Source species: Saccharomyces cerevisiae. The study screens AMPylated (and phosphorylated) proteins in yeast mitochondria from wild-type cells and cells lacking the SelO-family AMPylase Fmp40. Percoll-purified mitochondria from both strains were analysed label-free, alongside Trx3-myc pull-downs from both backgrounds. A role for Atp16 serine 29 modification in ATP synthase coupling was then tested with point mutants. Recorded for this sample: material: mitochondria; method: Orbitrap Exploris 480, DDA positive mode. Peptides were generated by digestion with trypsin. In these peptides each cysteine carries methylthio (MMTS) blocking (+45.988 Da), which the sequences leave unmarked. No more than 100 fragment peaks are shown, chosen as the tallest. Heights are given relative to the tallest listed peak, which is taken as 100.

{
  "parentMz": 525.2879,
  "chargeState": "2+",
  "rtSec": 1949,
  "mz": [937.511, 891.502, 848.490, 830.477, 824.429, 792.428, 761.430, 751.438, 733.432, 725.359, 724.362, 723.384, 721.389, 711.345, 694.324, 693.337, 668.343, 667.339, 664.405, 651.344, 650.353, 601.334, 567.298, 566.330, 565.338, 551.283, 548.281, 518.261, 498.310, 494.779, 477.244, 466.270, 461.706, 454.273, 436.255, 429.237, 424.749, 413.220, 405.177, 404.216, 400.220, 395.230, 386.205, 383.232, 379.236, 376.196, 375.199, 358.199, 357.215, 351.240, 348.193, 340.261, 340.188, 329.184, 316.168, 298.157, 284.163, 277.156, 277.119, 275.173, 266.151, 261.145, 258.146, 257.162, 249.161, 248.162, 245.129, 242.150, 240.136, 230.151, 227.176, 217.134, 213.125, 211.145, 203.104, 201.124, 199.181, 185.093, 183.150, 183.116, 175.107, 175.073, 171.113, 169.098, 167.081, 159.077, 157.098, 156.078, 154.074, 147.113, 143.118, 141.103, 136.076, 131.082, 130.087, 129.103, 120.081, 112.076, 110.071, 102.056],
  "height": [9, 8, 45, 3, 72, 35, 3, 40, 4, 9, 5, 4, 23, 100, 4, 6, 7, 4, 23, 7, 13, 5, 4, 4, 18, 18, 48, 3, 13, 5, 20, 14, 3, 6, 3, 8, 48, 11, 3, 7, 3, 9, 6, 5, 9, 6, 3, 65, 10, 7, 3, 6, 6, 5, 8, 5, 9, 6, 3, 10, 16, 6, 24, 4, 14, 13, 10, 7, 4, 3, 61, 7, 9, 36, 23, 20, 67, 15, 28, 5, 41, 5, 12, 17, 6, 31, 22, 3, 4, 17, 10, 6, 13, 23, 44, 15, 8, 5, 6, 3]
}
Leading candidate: SAVAAVFEQK - 0.90
Mods: none
Calculated monoisotopic mass: 1048.5553 Da
Precursor mass error: +5.7 ppm
Explained intensity: 20%
Bonds covered: 8 of 9
Termini: one end was not made by the enzyme
Order not shown by the fragments: S1-A2
Peak identities: 102.06 is Imm-E, 120.08 is Imm-F, 129.10 is y1-H2O, 130.09 is y1-NH3, 131.08 is a2, 147.11 is y1, 159.08 is b2, 230.15 is a3, 240.14 is b3-H2O, 257.16 is y2-H2O, 258.15 is b3, 275.17 is y2, 329.18 is b4, 386.21 is y3-H2O, 400.22 is b5, 404.22 is y3, 551.28 is y4, 650.35 is y5, 721.39 is y6, 792.43 is y7, 891.50 is y8